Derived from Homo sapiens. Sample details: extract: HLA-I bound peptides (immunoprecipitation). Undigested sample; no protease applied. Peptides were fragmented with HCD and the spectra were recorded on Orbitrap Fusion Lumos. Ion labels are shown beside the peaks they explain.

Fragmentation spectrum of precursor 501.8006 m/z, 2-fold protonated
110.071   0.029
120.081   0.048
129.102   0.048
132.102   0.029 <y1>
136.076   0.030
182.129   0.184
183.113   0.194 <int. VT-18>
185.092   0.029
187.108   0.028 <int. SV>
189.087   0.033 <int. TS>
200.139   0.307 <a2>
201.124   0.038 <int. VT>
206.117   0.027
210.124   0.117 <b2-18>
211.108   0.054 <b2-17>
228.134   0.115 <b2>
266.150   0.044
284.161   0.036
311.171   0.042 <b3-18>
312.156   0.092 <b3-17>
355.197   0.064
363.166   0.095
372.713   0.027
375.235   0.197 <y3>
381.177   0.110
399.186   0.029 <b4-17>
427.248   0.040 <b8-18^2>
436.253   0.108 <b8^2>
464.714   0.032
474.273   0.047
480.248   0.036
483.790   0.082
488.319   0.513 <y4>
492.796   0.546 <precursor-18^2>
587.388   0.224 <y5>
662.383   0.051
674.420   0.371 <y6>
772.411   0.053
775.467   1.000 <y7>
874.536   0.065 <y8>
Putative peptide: QVTSVLSRL 99%
Mass error: -0.3 ppm | Explained intensity: 79% | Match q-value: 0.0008